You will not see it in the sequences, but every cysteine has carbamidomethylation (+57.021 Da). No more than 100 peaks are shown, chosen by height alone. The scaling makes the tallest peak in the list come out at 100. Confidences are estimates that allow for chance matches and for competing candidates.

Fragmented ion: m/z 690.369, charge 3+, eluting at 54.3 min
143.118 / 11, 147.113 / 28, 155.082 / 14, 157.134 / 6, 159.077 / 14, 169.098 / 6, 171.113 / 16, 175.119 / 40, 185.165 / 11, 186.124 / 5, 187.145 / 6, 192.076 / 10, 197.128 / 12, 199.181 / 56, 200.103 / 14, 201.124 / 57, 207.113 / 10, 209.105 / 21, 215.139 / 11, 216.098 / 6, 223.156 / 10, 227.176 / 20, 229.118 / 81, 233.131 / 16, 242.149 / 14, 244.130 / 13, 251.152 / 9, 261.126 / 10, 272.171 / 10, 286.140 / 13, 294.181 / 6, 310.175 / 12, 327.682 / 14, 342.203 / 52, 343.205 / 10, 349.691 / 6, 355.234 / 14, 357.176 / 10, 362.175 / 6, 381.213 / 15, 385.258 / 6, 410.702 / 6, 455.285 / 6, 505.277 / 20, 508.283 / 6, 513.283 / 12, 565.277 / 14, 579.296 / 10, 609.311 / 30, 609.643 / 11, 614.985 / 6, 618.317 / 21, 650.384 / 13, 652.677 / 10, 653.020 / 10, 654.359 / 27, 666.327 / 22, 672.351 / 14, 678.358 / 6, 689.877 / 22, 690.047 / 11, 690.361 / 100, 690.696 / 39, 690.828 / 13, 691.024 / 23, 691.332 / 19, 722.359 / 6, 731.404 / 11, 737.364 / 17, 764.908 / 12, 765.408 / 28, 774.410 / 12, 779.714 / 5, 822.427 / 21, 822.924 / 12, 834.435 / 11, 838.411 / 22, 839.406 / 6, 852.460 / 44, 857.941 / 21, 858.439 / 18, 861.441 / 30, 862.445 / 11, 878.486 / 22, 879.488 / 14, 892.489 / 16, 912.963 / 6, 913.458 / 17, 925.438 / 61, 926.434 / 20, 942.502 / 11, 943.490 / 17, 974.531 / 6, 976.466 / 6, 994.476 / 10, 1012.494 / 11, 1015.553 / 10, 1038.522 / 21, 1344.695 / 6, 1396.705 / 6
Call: ILQADGKN(+0.98)AAAHLDLGVAYK (confidence 98%)
Modified residues: deamidation on N8
Formula: C92H149N25O29
Calculated mass: 2068.0953 Da
Intensity explained: 26%
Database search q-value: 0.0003
Species: Myxococcus xanthus
Neutral mass: 2068.085 Da
Peak assignments: y1 (147.113), y2 (310.175), y3 (381.213), y6 (650.384), y7 (765.408), y8 (878.486), y9 (1015.553), y9++ (508.283), y13++ (672.351), y15++ (764.908), y16++ (822.427), y17++ (857.941), y18+++ (614.985), y19+++ (652.677), b2 (227.176), b3 (355.234), y18-H2O++ (912.963), y18-NH3++ (913.458), a2 (199.181), internal DLG (286.140), internal LDL (342.203), internal LDL 13C (343.205), y16++ 13C (822.924), y17++ 13C (858.439), y8 13C (879.488)

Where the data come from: The sample under study is from Myxococcus xanthus DK 1622. Sample conditions: strain: DK1622 derivative. The protease used was trypsin. Run on Q Exactive.